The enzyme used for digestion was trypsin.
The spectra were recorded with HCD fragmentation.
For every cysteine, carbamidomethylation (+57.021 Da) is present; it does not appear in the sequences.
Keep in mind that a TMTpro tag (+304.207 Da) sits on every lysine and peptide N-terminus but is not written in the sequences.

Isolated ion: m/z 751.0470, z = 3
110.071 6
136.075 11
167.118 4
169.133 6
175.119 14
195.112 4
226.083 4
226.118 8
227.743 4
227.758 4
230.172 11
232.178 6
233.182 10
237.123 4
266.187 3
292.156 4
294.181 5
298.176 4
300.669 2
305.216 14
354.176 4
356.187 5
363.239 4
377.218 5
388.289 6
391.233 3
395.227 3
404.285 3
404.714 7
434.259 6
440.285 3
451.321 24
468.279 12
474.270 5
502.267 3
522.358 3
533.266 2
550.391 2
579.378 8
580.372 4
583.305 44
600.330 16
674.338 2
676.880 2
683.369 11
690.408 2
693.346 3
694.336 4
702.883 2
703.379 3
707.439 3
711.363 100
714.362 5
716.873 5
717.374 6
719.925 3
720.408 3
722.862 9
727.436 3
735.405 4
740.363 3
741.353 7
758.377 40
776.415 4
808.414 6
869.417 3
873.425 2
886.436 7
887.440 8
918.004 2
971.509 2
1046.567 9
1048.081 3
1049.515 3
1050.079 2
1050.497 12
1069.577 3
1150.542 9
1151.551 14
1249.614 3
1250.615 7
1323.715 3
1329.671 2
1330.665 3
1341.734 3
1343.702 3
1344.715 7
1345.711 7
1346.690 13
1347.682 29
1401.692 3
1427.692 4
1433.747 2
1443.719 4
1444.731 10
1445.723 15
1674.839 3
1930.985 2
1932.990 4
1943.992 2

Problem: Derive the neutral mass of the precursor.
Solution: The expression (m/z − 1.00728) × 3 evaluates to 2250.119 Da.

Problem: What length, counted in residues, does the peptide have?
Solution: The peptide is 16 residues long.

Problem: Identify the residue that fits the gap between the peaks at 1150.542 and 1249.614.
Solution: They sit 99.072 apart, and that matches valine (V) (residue mass 99.068).

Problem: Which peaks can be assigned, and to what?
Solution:
175.12  y1 +R
533.27  y4 +QTE
758.38  y6 +PQ
886.44  y7 +Q
1150.54  y9 +TY
1249.61  y10 +V
1443.72  y12 +PP
468.28  b1 +Y
583.31  b2 +D
711.36  b3 +Q
808.41  b4 +P
740.36  y6-18
741.35  y6-17
869.42  y7-17
693.35  b3-18
694.34  b3-17
1347.68  b9-18
440.29  a1
683.37  a3
167.12  internal PP-28
195.11  internal PP
226.12  internal QP
294.18  internal PPV
298.18  internal PVT
354.18  internal QPQ
391.23  internal PPPV
395.23  internal PPVT
136.08  imm. Y
305.22  intact tag
887.44  y7 isotope

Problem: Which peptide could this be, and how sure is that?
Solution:
* YDQPPPVTYQPQQTER: confident, 99%

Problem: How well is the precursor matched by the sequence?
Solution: Taking 751.0487 as the calculated m/z, the error equals -2.2 ppm.